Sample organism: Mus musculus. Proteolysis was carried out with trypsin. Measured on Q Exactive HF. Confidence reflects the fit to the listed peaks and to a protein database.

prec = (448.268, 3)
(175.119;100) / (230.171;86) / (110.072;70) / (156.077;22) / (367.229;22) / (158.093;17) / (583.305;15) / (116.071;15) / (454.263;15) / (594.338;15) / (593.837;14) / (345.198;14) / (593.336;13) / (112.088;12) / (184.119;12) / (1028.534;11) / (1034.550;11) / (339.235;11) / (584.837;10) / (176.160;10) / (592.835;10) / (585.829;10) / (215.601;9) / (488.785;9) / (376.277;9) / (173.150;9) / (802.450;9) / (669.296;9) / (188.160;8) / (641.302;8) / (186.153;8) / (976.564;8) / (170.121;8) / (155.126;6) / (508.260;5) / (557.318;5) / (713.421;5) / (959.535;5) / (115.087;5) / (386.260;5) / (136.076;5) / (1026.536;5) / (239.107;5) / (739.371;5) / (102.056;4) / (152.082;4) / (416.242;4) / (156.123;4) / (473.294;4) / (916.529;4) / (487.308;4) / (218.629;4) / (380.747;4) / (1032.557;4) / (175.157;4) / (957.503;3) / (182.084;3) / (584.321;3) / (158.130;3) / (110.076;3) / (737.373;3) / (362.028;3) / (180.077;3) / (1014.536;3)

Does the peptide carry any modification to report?
Yes, this peptide carries a TMT 6/10/11-plex tag on the N-terminus and a TMT 6/10/11-plex tag on K5.

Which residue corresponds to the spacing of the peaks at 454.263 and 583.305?
The gap amounts to 129.042; the matching residue is glutamate (E) at residue mass 129.043.

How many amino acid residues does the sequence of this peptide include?
Length: 7 residues.

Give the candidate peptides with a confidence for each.
#1 (tmt)-HSELK(tmt)DR	probable

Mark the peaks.
175.119 [y1]; 230.171 [intact tag]; 110.072 [imm. H]; 367.229 [b1]; 158.093 [y1-NH3]; 583.305 [b3]; 454.263 [b2]; 112.088 [imm. R-NH3]; 184.119 [b1^2]; 339.235 [a1]; 584.837 [b6^2]; 488.785 [y6^2]; 976.564 [y6]; 959.535 [y6-NH3]; 102.056 [imm. E]; 473.294 [K(tmt)D internal]; 218.629 [b2-H2O^2]; 380.747 [y4^2]